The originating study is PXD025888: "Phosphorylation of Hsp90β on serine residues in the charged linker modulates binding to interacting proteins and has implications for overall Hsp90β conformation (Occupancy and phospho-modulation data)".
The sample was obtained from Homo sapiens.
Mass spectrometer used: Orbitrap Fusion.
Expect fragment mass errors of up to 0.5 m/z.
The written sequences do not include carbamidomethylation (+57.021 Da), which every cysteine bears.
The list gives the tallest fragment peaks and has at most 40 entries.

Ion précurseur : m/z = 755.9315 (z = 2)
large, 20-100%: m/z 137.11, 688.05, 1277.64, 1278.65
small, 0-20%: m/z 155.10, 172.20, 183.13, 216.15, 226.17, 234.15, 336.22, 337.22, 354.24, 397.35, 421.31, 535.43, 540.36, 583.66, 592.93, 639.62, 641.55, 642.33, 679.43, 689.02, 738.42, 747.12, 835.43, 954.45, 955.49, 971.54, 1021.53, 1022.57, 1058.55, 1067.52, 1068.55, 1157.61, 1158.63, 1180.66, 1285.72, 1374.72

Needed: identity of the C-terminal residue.
K (lysine).

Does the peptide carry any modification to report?
Yes. Modification(s): a heavy SILAC label on K1 and a heavy SILAC label on K14.

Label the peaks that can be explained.
y1 +K(+8) 155.10, y2 +A 226.17, y3 +Q 354.24, y9 954.45, y10 +L 1067.52, y11 +L 1180.66, y12 +P 1277.64, y12(2+) 639.62, y13 +P 1374.72, y13(2+) 688.05, b2 +K(+8)P 234.15, b9 971.54, b10 +S 1058.55, b11 +V 1157.61, b12 +Q 1285.72, y1-18 137.11, y3-18 336.22, y3-17 337.22, b2-18 216.15, y5 or b5-17 540.36, parent-18(2+) 747.12, y9 M+1 955.49, y10 M+1 1068.55, b11 M+1 1158.63, y12 M+1 1278.65

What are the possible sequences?
#1 K(+8)PPLLNNADSVQAK(+8) 0.99

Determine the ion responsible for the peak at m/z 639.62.
That's y12(2+) at m/z 639.62, in other words the last 12 residues (PLLNNADSVQAK), charge 2+.

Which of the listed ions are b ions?
b2, b9, b10, b11 and b12.

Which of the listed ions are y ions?
y1, y2, y3, y9, y10, y11, y12 and y13.